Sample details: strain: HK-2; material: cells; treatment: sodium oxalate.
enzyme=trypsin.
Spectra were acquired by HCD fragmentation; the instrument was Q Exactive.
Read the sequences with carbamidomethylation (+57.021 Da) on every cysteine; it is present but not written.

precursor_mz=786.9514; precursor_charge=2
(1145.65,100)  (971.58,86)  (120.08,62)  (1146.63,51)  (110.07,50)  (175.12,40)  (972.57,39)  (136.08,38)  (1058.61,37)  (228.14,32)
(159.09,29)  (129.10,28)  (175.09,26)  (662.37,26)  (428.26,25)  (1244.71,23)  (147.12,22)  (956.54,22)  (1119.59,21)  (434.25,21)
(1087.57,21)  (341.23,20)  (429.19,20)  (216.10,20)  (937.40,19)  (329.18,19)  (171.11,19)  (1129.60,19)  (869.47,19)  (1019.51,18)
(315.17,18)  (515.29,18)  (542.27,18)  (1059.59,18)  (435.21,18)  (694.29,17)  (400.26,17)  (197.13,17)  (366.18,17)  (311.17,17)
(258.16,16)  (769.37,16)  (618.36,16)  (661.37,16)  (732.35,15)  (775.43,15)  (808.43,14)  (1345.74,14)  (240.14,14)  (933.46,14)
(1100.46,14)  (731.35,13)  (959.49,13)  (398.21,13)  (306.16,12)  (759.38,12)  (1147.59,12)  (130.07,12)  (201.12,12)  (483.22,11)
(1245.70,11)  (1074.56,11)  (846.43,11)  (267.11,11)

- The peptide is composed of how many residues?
  Peptide length = 16 residues.

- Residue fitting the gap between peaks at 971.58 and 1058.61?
  The peaks are 87.03 apart, matching serine (S) with residue mass 87.03.

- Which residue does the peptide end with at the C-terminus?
  R, arginine.

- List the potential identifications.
  LGSAVSSPVLFSPVGR
Reliability: 0.99

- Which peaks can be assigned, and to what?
  120.08 -> imm(F), 171.11 -> b2, 175.12 -> y1, 216.10 -> GSA internal, 240.14 -> b3-H2O, 311.17 -> b4-H2O, 315.17 -> GSAV internal, 329.18 -> b4, 428.26 -> y4, 515.29 -> b6, 662.37 -> y6, 971.58 -> y9, 1058.61 -> y10, 1145.65 -> y11, 1244.71 -> y12

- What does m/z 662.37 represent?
  m/z 662.37 corresponds to y6, i.e. the last 6 residues (FSPVGR), charge 1+.

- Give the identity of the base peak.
  The annotation at m/z 1145.65 is y11, which stands for the last 11 residues (SSPVLFSPVGR), charge 1+.

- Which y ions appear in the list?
  y1, y4, y6, y9, y10, y11 and y12.